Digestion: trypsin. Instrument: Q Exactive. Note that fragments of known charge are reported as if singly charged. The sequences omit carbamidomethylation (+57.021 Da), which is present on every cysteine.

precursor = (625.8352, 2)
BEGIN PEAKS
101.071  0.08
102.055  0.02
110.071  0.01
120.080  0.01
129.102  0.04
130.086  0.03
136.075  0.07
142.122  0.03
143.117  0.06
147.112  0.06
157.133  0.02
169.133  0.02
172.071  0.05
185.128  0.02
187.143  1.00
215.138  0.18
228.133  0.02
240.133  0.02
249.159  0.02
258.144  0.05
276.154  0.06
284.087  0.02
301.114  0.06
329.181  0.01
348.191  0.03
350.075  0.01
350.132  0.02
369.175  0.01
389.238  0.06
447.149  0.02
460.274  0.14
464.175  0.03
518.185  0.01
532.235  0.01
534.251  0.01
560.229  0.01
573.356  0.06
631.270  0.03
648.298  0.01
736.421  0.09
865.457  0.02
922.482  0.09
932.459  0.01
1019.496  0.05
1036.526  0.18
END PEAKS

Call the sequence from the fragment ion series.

Neutral precursor mass: 1249.656 Da, from m/z 625.8352 at charge 2+.

y ladder as read from the C-terminus, with water plus a proton (19.018) as the base:
y1 147.112: +128.094 = K
y2 276.154: +129.042 = E
y3 389.238: +113.084 = L/I
y4 460.274: +71.036 = A
y5 573.356: +113.082 = L/I
y6 736.421: +163.065 = Y
y7 865.457: +129.036 = E
y8 922.482: +57.025 = G
y9 1036.526: +114.044 = N
Delta mass, final y ion to intact peptide (MH+): 214.14 = a gap that could be L/I + T

The b-ion series, read from the N-terminus, with a start of 1.007 (one proton):
b2 215.138: +214.131 = a gap that could be L/I + T
b3 329.181: +114.043 = N

The steps fix [214.131 Da]NGEYLALEK, where a mass stands for residues that they leave open. L stands for leucine or isoleucine, which have the same mass.

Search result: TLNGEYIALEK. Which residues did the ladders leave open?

214.131 = TL (calculated 214.132)
Peptide mass: 1249.655 Da (calculated).

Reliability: almost certain
Peak assignments: 187.143: a2, 1036.526: y9, 215.138: b2, 460.274: y4, 736.421: y6, 922.482: y8, 136.075: Y immonium, 301.114: int. NGE, 573.356: y5, 276.154: y2, 147.112: y1, 389.238: y3, 1019.496: y9-17, 172.071: int. NG, 258.144: y2-18, 129.102: y1-18, 464.175: int. NGEY, 130.086: y1-17, 348.191: int. YIA, 350.132: int. GEY, 102.055: E immonium, 865.457: y7, 228.133: int. LN, 185.128: int. IA, 157.133: int. IA-28, 369.175: b4-17, 329.181: b3